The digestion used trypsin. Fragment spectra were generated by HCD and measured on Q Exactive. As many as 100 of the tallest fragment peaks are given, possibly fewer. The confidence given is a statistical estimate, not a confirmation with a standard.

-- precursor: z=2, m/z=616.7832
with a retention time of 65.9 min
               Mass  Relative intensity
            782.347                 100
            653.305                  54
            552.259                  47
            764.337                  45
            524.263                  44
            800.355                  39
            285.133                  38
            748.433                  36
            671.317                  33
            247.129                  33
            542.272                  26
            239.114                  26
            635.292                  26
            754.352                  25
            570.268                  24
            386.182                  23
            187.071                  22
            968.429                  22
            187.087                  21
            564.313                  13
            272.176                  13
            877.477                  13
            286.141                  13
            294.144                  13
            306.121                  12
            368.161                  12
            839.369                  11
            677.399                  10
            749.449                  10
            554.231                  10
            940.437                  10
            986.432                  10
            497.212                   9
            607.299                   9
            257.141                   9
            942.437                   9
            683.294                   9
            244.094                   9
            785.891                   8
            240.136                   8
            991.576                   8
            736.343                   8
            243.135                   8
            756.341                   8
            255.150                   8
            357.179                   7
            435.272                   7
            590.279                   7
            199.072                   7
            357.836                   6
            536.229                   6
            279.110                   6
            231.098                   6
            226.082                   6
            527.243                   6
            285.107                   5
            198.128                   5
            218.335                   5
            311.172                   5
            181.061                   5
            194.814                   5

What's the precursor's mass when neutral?
1231.552 Da; that is (m/z − 1.00728) times 2.

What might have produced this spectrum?
EGVFHTEWLD
Probability correct: 0.99

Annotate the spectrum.
247.13	y(2)
552.26	y(9)(2+)
187.07	b(2)
286.14	b(3)
570.27	b(5)
671.32	b(6)
800.36	b(7)
986.43	b(8)
653.31	b(6)-H2O
782.35	b(7)-H2O
968.43	b(8)-H2O
542.27	a(5)
386.18	internal FHT

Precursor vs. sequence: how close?
Computed m/z 616.7828, giving +0.7 ppm error.

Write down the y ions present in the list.
y2 and y9.